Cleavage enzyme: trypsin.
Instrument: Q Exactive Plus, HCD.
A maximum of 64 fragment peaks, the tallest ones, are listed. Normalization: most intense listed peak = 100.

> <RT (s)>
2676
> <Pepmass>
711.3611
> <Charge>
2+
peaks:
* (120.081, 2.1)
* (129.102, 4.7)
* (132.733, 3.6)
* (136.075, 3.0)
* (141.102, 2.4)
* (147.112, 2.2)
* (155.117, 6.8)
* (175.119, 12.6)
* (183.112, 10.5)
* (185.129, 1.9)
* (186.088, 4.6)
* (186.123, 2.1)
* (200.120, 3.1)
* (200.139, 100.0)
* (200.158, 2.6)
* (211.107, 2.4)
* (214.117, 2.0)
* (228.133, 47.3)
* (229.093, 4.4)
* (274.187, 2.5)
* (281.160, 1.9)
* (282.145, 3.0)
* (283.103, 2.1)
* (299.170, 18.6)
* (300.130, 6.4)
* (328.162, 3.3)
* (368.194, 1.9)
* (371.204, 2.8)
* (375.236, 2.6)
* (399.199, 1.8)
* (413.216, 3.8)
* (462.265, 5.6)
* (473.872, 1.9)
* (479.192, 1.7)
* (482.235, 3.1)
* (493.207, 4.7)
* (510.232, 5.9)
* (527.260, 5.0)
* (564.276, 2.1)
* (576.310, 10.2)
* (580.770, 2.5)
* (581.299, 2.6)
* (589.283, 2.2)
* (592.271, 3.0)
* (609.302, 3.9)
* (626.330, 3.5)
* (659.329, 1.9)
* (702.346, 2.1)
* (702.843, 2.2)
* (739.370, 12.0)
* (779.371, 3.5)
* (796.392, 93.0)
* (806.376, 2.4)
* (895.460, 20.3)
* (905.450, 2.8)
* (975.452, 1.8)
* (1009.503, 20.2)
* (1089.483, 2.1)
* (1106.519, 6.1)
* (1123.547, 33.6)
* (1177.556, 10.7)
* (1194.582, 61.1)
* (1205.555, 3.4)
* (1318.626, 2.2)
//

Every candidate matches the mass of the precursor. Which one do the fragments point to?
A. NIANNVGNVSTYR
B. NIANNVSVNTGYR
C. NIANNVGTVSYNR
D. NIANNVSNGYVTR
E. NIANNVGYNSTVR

Select E (NIANNVGYNSTVR).

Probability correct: 99%
Identified fragments: imm. Y = 136.08 | y1 = 175.12 | internal-IA = 185.13 | internal-AN = 186.09 | internal-NV-CO = 186.12 | a2 = 200.14 | b2-NH3 = 211.11 | internal-NV = 214.12 | b2 = 228.13 | internal-NN = 229.09 | y2 = 274.19 | b3-H2O = 281.16 | b3-NH3 = 282.15 | b3 = 299.17 | internal-ANN = 300.13 | internal-NNV = 328.16 | y3 = 375.24 | internal-ANNV = 399.20 | b4 = 413.22 | y4 = 462.27 | b5-NH3 = 510.23 | b5 = 527.26 | y5 = 576.31 | y11-NH3++ = 589.28 | b6-NH3 = 609.30 | b6 = 626.33 | precursor-NH3++ = 702.84 | y6 = 739.37 | y7-NH3 = 779.37 | y7 = 796.39 | y8 = 895.46 | y9 = 1009.50 | y10-NH3 = 1106.52 | y10 = 1123.55 | y11-NH3 = 1177.56 | y11 = 1194.58